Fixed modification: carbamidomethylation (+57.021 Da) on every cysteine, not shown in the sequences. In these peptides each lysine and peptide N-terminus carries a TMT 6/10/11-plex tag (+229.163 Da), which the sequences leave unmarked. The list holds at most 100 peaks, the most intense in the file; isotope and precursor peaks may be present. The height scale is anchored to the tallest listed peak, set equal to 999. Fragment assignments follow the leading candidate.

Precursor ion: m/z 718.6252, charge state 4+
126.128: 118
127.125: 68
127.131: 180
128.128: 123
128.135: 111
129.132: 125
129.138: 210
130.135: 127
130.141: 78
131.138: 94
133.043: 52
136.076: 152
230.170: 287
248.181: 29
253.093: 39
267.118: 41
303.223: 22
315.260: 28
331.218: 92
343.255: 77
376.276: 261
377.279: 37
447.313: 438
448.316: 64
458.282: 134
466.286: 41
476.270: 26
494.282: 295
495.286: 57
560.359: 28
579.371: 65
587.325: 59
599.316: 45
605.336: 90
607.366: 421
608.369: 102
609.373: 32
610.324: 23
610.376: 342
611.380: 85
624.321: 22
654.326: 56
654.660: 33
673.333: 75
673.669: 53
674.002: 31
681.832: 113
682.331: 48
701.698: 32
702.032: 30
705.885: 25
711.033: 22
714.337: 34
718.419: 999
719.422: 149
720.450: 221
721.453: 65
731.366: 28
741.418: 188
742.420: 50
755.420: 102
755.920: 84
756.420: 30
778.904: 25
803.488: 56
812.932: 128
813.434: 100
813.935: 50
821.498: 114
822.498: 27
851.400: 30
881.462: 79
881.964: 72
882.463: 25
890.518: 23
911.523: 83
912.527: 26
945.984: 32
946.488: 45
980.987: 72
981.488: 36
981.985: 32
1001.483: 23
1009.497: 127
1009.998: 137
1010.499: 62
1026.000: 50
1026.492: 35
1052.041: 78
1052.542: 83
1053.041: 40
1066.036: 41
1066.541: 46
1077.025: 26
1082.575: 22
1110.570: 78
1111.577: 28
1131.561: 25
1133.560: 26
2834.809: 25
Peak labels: 376.276 y1 +K; 447.313 y2 +A; 610.376 y3 +Y; 741.418 y4 +M; 911.523 y6 +GI; 705.885 y10++; 755.420 y11++ +V; 812.932 y12++ +D; 881.462 y13++ +H; 945.984 y14++ +E; 1026.000 y15++ +C; 331.218 b1 +T; 494.282 b2 +Y; 607.366 b3 +I; 720.450 b4 +L; 821.498 b5 +T; 1110.570 b7 +CE; 624.321 b8++ +H; 681.832 b9++ +D; 731.366 b10++ +V; 980.987 b14++; 654.326 b14+++; 1009.497 b15++ +G; 673.333 b15+++; 1066.036 b16++ +I; 711.033 b16+++; 1131.561 b17++ +M; 476.270 b2-H2O; 803.488 b5-H2O; 778.904 b11-H2O++; 303.223 a1; 466.286 a2; 579.371 a3; 1082.575 a7; 253.093 internal HD; 133.043 immonium C(cam); 136.076 immonium Y; 230.170 whole tag; 126.128 tag reporter; 127.125 tag reporter; 127.131 tag reporter; 128.128 tag reporter; 128.135 tag reporter; 129.132 tag reporter; 129.138 tag reporter; 130.135 tag reporter; 130.141 tag reporter; 131.138 tag reporter; 377.279 y1 M+1; 448.316 y2 M+1; 495.286 b2 M+1; 608.369 b3 M+1; 609.373 b3 M+2; 611.380 y3 M+1; 654.660 b14+++ M+1; 673.669 b15+++ M+1; 674.002 b15+++ M+2; 682.331 b9++ M+1; 721.453 b4 M+1; 742.420 y4 M+1; 755.920 y11++ M+1; 756.420 y11++ M+2; 813.434 y12++ M+1; 813.935 y12++ M+2; 822.498 b5 M+1; 881.964 y13++ M+1; 882.463 y13++ M+2; 912.527 y6 M+1; 946.488 y14++ M+1; 981.488 b14++ M+1; 981.985 b14++ M+2; 1009.998 b15++ M+1; 1010.499 b15++ M+2; 1066.541 b16++ M+1; 1111.577 b7 M+1
Proposed sequence: TYILTCEHDVLRDDGIMYAK - 0.99
Modified residues: only the fixed ones | Explained intensity: 76% | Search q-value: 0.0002 | Organism: Homo sapiens | Precursor neutral mass: 2870.472 Da

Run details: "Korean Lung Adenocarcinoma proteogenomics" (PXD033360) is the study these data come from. The sample was obtained from Homo sapiens. Conditions of this sample: material: lung tissue; clinical group: never-smoker lung adenocarcinoma without EGFR or ALK alteration; extract: tryptic peptides, high-pH reversed-phase fraction, global proteome; fraction: 19. Proteins were subjected to digestion with trypsin. Tandem mass spectra were obtained on Q Exactive by means of HCD fragmentation.